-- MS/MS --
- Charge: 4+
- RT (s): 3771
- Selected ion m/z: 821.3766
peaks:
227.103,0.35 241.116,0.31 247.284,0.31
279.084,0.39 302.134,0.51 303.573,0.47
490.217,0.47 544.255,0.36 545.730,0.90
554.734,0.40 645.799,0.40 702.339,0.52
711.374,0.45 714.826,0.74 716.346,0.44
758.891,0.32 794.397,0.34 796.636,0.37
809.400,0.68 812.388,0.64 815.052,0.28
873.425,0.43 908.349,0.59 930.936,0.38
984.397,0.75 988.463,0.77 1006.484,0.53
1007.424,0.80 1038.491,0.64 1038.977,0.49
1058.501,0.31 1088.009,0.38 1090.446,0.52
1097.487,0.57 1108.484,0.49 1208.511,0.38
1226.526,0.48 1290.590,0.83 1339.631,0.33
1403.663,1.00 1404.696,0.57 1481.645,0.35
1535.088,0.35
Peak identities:
mz,ion
279.08,b2
302.13,b5-H2O^2
545.73,b10-H2O^2
554.73,b10^2
645.80,y11^2
702.34,y12^2
711.37,y6
758.89,y13^2
809.40,y14^2
873.43,y16^2
908.35,b8
930.94,y17^2
988.46,b19-NH3^2
1007.42,b9
1038.49,y19^2
1088.01,y20^2
1090.45,b10-H2O
1097.49,b21-NH3^2
1108.48,b10
1290.59,y11
1403.66,y12
Best candidate: MM(ox)VDKDGDVTVTNDGATILSMM(ox)DVDHQIAK (0.35); else MM(ox)VDKDGDVTVTNDGATILSM(ox)MDVDHQIAK (0.25); else M(ox)MVDKDGDVTVTNDGATILSMM(ox)DVDHQIAK (0.15); else M(ox)MVDKDGDVTVTNDGATILSM(ox)MDVDHQIAK (0.10)
Positional isomers that this scan does not fully resolve.
Protein: T-complex protein 1 subunit epsilon (CCT5, F1MWD3)
Organism: Bos taurus
Observed mass: 3281.477 Da

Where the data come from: The sample was obtained from Bos taurus. Peptides were generated by digestion with trypsin. Analysis was carried out on Q Exactive HF.